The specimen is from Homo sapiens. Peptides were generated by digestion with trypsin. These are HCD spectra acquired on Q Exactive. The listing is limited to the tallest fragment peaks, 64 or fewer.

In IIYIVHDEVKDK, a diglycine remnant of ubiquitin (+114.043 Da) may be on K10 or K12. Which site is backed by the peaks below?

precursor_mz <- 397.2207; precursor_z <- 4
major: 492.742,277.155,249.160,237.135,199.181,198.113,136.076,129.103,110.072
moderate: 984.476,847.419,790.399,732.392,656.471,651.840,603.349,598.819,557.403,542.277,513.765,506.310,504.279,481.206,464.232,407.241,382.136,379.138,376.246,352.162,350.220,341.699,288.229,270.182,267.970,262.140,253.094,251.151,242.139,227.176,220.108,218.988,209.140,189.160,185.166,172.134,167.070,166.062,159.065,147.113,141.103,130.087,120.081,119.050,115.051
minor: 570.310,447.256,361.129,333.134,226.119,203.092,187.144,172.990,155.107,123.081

The site is K10, that is, IIYIVHDEVK[GG]DK. There is a fit between y1 at 147.113 and y2 at 262.140 and K10, and none between y1 at 147.113 and y2 at 262.140 and K12.

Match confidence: 99%
Matched peaks: 110.07: Imm-H | 129.10: y1-18 | 130.09: y1-17 | 136.08: Imm-Y | 147.11: y1 | 199.18: a2 | 209.14: int(VH-28) | 227.18: b2 | 237.14: int(VH) | 249.16: int(IY-28) | 253.09: int(HD) | 262.14: y2 | 277.16: int(IY) | 350.22: int(IVH) | 352.16: int(VHD) | 382.14: int(HDE) | 481.21: int(VHDE) | 492.74: y7^2+ | 504.28: y3 | 542.28: y8^2+ | 598.82: y9^2+ | 603.35: y4 | 732.39: y5 | 847.42: y6 | 984.48: y7